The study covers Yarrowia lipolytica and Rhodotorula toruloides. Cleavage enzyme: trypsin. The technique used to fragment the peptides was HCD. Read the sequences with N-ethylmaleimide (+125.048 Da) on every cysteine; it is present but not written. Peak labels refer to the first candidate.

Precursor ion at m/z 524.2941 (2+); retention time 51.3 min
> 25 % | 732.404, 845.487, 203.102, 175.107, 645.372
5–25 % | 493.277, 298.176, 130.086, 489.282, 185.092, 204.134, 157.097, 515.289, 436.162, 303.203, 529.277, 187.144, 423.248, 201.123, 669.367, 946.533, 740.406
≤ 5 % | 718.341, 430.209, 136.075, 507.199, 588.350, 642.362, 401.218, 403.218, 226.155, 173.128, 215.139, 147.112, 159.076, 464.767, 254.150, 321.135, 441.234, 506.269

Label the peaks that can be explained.
y1 +K 147.112
y2 +G 204.134
y3 +V 303.203
y4 +W 489.282
y5 +V 588.350
y6 +G 645.372
y7 +S 732.404
y8 +I 845.487
y8++ 423.248
y9 +T 946.533
b2 +TT 203.102
b4 +IS 403.218
y1-NH3 130.086
y9-H2O++ 464.767
b2-H2O 185.092
b3-H2O 298.176
a2 175.107
precursor-H2O++ 515.289
internal GV 157.097
internal IS-CO 173.128
internal TI-CO 187.144
internal IS 201.123
internal TI 215.139
internal SGVW 430.209

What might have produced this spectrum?
TTISGVWVGK
How sure: firm, 99%

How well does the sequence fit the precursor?
Calculated m/z 524.2953 implies an error of -2.3 ppm.

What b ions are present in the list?
b2 and b4.